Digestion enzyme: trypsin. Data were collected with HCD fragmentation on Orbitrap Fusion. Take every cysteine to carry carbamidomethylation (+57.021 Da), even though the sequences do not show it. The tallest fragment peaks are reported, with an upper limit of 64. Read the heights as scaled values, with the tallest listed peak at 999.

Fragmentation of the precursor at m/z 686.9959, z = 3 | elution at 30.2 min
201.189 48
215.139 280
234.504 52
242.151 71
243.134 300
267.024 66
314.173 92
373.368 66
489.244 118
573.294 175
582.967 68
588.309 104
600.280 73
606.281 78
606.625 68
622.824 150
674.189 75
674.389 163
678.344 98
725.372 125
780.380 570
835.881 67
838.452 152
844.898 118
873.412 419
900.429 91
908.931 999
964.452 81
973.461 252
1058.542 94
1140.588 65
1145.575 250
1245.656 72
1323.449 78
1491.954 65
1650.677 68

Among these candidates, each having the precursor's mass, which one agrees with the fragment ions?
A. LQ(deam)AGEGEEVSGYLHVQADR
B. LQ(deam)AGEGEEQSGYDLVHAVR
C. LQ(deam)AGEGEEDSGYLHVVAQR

(A)

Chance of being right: 98%
Labelled peaks:
215.139	a2
243.134	b2
314.173	b3
489.244	y4
573.294	y10^2
588.309	y5
622.824	y11^2
678.344	y12-H2O^2
725.372	y6
780.380	y14^2
838.452	y7
844.898	y15^2
873.412	y16^2
900.429	y17-NH3^2
908.931	y17^2
964.452	y18-H2O^2
973.461	y18^2
1058.542	y9
1145.575	y10